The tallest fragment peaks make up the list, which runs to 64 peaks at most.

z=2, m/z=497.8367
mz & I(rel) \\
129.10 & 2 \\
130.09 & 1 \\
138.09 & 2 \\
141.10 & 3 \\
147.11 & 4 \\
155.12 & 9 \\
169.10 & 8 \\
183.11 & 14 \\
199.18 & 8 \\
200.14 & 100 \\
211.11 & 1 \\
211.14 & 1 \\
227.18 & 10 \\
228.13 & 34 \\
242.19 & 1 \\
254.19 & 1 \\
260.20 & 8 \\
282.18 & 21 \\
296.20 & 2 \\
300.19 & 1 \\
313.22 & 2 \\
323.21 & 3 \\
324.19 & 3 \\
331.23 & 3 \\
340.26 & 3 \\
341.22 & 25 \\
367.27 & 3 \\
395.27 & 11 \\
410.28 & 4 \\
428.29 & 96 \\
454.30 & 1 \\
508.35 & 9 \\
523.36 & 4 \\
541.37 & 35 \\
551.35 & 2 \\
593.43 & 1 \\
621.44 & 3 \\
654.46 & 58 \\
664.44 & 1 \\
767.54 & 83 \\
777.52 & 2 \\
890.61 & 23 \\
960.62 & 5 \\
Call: NLLILPALK (99%)
Formula: C48H87N11O11
Calculated mass: 993.6587 Da
Error: +0.2 ppm
Matched intensity: 87%
Neutral mass: 993.659 Da
Stretches of unproven order: N1-L2
Annotated peaks: y1-H2O at 129.10, y1-NH3 at 130.09, int(PA-CO) at 141.10, y1 at 147.11, int(PA) at 169.10, int(LL-CO) at 199.18, a2 at 200.14, b2-NH3 at 211.11, int(LP) at 211.14, int(LL) at 227.18, b2 at 228.13, y2-H2O at 242.19, y2 at 260.20, int(LPA) at 282.18, a3 at 313.22, b3-H2O at 323.21, b3-NH3 at 324.19, y3 at 331.23, int(LLI) at 340.26, b3 at 341.22, int(ILPA) at 395.27, y4-H2O at 410.28, y4 at 428.29, b4 at 454.30, y5 at 541.37, y6 at 654.46, b6 at 664.44, y7 at 767.54

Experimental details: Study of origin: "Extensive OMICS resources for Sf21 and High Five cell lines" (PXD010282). Species listed for the study: Spodoptera frugiperda and Trichoplusia ni. Recorded for this sample: strain: High Five; material: cells; extract: tryptic peptides, high pH reversed-phase prefractionated; method: MaxQuant Andromeda peak list, HCD FTMS. Protein digestion was performed with trypsin. Fragment m/z values are singly charged equivalents where a charge could be assigned, and as recorded otherwise.